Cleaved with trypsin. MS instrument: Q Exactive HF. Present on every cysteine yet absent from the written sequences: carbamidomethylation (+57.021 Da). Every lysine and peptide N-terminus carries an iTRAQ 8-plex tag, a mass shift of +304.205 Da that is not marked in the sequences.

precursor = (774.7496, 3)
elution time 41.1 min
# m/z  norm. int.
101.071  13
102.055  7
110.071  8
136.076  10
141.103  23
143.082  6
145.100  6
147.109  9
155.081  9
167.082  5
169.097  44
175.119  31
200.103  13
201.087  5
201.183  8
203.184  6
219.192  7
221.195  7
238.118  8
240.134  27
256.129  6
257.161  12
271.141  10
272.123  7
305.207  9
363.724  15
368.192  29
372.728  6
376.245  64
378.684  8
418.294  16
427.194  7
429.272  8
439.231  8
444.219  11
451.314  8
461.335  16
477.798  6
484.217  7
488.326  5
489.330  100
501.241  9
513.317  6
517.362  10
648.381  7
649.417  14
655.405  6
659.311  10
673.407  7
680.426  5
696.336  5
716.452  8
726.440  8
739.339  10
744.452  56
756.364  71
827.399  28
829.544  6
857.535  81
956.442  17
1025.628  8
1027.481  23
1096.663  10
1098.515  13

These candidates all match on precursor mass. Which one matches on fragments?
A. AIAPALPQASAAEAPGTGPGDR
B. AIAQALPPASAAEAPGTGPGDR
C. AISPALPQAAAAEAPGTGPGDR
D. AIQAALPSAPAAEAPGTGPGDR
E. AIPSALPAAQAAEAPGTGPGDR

AIPSALPAAQAAEAPGTGPGDR, labeled E.

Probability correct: 0.99
Peak identities:
101.07: immonium Q
102.06: immonium E
141.10: internal PA-CO
143.08: internal AA
155.08: internal PG
169.10: internal PA
175.12: y1
200.10: internal AQ
201.09: internal AE
238.12: internal PSA-H2O
240.13: internal PAA
256.13: internal PSA
271.14: internal AAQ
272.12: internal AAE
368.19: internal PAAQ
376.25: b1
378.68: y8²⁺
427.19: y4-NH3
439.23: internal PAAQA
444.22: y4
461.34: a2
484.22: y5-NH3
489.33: b2
501.24: y5
655.41: b4-H2O
659.31: y7
673.41: b4
726.44: b5-H2O
739.34: y8-NH3
744.45: b5
756.36: y8
827.40: y9
829.54: a6
857.54: b6
956.44: y10
1025.63: b8
1027.48: y11
1096.66: b9
1098.52: y12